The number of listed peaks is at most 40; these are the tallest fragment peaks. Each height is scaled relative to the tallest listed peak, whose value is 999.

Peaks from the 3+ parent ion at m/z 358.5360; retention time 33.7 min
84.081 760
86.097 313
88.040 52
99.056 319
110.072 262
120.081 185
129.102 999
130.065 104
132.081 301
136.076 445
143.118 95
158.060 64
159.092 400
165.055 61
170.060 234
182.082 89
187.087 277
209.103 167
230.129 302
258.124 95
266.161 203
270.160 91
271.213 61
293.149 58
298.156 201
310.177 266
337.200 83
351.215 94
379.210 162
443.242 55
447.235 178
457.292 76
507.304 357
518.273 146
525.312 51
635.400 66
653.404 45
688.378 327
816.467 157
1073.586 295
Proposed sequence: AWKGIAHKY, confident, 98%
PTMs: none
Formula: C52H76N14O11
Calculated monoisotopic mass: 1072.5818 Da
Precursor mass error: +4.1 ppm
Intensity explained: 52%
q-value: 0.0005
Taxon: Homo sapiens
Precursor neutral mass: 1072.586 Da
Order not shown by the fragments: A1-W2
Peak identities:
84.081 760 K-NH3 immonium
86.097 313 L/I immonium
88.040 52 unknown
99.056 319 unknown
110.072 262 H immonium
120.081 185 unknown
129.102 999 unknown
130.065 104 unknown
132.081 301 unknown
136.076 445 Y immonium
143.118 95 unknown
158.060 64 unknown
159.092 400 W immonium
165.055 61 unknown
170.060 234 unknown
182.082 89 y1
187.087 277 unknown
209.103 167 unknown
230.129 302 a2
258.124 95 b2
266.161 203 unknown
270.160 91 unknown
271.213 61 unknown
293.149 58 y2-NH3
298.156 201 unknown
310.177 266 y2
337.200 83 int(AHK)
351.215 94 unknown
379.210 162 int(GIAH)
443.242 55 b4
447.235 178 y3
457.292 76 unknown
507.304 357 unknown
518.273 146 y4
525.312 51 unknown
635.400 66 unknown
653.404 45 unknown
688.378 327 y6
816.467 157 y7
1073.586 295 p

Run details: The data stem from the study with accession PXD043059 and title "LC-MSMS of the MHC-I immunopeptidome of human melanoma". Source species: Homo sapiens. Sample details: extract: MHC class I immunoprecipitated peptides. Keep in mind that nobody digested this sample with a protease before measuring it. Run on orbitrap.